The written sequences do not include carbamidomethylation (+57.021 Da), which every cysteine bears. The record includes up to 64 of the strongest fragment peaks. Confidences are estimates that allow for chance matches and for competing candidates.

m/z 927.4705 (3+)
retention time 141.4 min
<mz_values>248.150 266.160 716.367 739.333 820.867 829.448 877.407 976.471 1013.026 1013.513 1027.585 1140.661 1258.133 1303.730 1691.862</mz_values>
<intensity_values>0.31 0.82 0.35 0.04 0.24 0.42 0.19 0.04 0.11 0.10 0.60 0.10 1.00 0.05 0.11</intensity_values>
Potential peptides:
  HKPEYTPHVDTGDYIVVINAEQVR 90%
Precursor error: -1.2 ppm; Explained intensity: 98%; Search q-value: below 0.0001; From protein: Large ribosomal subunit protein uL13 (rplM, Q88N97); Protein positions: 40-63; Protein's organism: Pseudomonas putida; Neutral mass: 2779.390 Da; Residues whose order the peaks leave open: H1-K2, P3-T6, P7-V9, D10-D13, N19-R24
Peak assignments: 1258.133: y22(2+); 266.160: b2; 1027.585: y9; 829.448: y7; 716.367: y6; 248.150: b2-H2O; 820.867: b14(2+); 877.407: b15(2+); 1691.862: y15; 1013.026: y18(2+); 1140.661: y10; 1303.730: y11; 739.333: b13(2+); 976.471: b17(2+)

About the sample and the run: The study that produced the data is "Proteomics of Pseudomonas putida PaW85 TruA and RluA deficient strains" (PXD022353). Biological source: Pseudomonas putida KT2440. Sample conditions: strain: PaW85 (KT2440 isogenic); material: whole cells; genotype: rluA deletion; medium: M9 glucose + casamino acids; time: mid-log phase. Digestion enzyme: trypsin. MS used: LTQ Orbitrap XL.